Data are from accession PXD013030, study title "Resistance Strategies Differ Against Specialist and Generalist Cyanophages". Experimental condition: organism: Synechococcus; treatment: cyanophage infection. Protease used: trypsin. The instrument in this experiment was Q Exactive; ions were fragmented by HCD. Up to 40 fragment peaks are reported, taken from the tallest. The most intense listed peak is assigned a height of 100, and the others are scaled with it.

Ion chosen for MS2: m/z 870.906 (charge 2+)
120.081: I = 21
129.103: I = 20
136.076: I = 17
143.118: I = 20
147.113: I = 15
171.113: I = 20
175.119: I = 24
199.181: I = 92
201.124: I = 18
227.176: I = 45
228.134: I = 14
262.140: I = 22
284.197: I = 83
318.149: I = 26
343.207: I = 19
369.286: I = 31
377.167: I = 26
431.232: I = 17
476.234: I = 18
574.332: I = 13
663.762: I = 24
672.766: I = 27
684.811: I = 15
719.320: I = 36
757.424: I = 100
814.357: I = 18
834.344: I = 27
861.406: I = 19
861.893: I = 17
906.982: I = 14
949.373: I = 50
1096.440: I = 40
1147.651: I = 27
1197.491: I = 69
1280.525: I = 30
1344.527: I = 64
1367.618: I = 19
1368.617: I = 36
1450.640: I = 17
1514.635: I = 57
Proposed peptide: IIGIM[Oxidation]TFDDGGEVDDK
Estimated probability: 99%
Runners-up: nothing close
Molecular formula: C74H117N17O29S | Theoretical neutral mass: 1739.7924 Da | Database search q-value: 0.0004 | Observed mass: 1739.797 Da | Order not fixed by the main ion series: G10-E12
Annotation: 147.113 is y1 | 262.140 is y2 | 377.167 is y3 | 476.234 is y4 | 719.320 is y7 | 834.344 is y8 | 949.373 is y9 | 1096.440 is y10 | 1197.491 is y11 | 1344.527 is y12 | 672.766 is y12^2 | 1514.635 is y14 | 814.357 is y15^2 | 227.176 is b2 | 284.197 is b3 | 129.103 is y1-H2O | 1280.525 is y12-CH4SO | 663.762 is y12-H2O^2 | 1450.640 is y14-CH4SO | 199.181 is a2 | 861.893 is precursor-H2O^2 | 143.118 is internal-IG-CO | 171.113 is internal-IG | 318.149 is internal-GIM[Oxidation] | 431.232 is internal-IGIM[Oxidation] | 120.081 is Imm-F